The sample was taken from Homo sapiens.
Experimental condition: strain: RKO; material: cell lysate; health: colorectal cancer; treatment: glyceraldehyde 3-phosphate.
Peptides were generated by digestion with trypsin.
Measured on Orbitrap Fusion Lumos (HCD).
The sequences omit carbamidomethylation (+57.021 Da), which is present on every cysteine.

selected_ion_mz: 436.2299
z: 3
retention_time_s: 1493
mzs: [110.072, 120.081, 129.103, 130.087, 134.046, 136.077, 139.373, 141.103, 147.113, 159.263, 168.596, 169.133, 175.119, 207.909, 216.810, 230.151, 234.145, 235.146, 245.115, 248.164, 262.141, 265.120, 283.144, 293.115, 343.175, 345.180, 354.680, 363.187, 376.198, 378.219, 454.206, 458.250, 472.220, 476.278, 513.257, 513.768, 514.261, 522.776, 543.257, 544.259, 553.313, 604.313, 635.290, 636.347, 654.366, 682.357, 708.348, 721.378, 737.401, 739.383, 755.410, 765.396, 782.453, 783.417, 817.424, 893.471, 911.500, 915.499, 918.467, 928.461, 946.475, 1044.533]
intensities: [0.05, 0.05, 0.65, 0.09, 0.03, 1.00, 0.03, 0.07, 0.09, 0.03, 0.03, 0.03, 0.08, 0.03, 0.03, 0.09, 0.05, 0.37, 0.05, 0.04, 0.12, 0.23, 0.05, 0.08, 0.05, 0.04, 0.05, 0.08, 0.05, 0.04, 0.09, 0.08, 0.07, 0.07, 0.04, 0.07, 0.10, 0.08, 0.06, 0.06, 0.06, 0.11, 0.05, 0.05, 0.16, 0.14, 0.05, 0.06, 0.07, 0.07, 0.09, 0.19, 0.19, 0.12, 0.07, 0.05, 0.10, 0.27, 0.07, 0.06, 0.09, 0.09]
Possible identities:
* VYEGERPLTKD | 0.99
Molecular formula: C57H91N15O20 | Monoisotopic mass: 1305.6565 Da | Mass error: +8.7 ppm | Explained intensity: 40% | Bond coverage: 7 of 10 | Protein match: Endoplasmic reticulum chaperone BiP (HSPA5, P11021) | Protein positions: 465-475 | Stretches of unproven order: G4-P7
Marked peaks:
m/z 134.046: y1+ +D
m/z 262.141: y2+ +K
m/z 363.187: y3+ +T
m/z 476.278: y4+ +L
m/z 915.499: y8+
m/z 458.250: y8++
m/z 1044.533: y9+ +E
m/z 522.776: y9++
m/z 604.313: y10++ +Y
m/z 245.115: y2-NH3+
m/z 345.180: y3-H2O+
m/z 513.768: y9-H2O++
m/z 514.261: b9-H2O++
m/z 235.146: a2+
m/z 343.175: internal-GER
m/z 472.220: internal-EGER
m/z 136.077: Y immonium